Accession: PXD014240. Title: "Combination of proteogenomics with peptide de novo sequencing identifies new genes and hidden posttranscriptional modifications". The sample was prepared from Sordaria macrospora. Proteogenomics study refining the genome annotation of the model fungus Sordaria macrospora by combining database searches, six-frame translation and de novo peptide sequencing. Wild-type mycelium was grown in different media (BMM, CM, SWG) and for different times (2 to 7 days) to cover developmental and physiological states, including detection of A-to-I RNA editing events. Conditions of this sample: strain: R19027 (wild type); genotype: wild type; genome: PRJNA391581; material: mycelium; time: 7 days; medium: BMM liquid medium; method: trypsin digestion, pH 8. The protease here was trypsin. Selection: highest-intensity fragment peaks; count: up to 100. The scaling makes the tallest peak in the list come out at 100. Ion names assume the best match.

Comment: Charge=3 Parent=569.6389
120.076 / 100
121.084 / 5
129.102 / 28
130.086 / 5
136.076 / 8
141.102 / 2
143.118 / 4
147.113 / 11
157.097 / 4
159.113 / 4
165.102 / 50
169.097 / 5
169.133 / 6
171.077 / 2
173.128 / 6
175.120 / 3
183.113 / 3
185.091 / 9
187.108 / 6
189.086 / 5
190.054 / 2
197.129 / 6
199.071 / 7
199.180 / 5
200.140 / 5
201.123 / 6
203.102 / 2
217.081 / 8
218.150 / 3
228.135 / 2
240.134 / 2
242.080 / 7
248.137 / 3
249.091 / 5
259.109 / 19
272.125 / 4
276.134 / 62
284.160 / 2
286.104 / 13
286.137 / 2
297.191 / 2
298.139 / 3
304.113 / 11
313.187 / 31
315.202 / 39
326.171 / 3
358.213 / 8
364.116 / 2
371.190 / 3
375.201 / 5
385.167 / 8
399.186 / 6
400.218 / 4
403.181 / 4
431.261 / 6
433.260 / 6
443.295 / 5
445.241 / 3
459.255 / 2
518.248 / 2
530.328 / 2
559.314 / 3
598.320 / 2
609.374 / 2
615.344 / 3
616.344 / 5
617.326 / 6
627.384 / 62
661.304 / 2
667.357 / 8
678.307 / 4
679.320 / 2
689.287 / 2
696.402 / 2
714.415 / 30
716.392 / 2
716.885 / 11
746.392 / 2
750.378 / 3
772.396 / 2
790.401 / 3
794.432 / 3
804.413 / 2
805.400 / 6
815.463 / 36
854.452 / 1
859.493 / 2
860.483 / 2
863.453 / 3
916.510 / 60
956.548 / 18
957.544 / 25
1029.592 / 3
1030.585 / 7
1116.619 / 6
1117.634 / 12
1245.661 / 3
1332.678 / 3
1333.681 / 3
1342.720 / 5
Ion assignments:
y1-H2O	129.102
y1-NH3	130.086
y1	147.113
y2-H2O	200.140
y2-NH3	201.123
y2	218.150
a2	248.137
b2-NH3	259.109
int. SPS	272.125
b2	276.134
int. SES-H2O	286.104
int. TSP	286.137
y3-H2O	297.191
int. SES	304.113
int. PSK	313.187
y3	315.202
b3	375.201
int. SPSK	400.218
int. VSES	403.181
y4	443.295
y5	530.328
y6-H2O	609.374
y6	627.384
b6	678.307
y7-H2O	696.402
y7	714.415
y14(2+)	716.392
b15-NH3(2+)	772.396
y8	815.463
y9	916.510
y10	1029.592
y11	1116.619
y12	1245.661
Best hit: FQVSESITTSPSKPAK, probability 99%
Molecular formula: C75H123N19O26; Matched intensity: 51%; Bond coverage: 14 of 15; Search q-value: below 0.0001; Source protein: ubiquitinyl hydrolase 1 (SMACR_12609, A0A8S8ZXM1); Location: 361-376; Species: Sordaria macrospora; Measured neutral mass: 1705.895 Da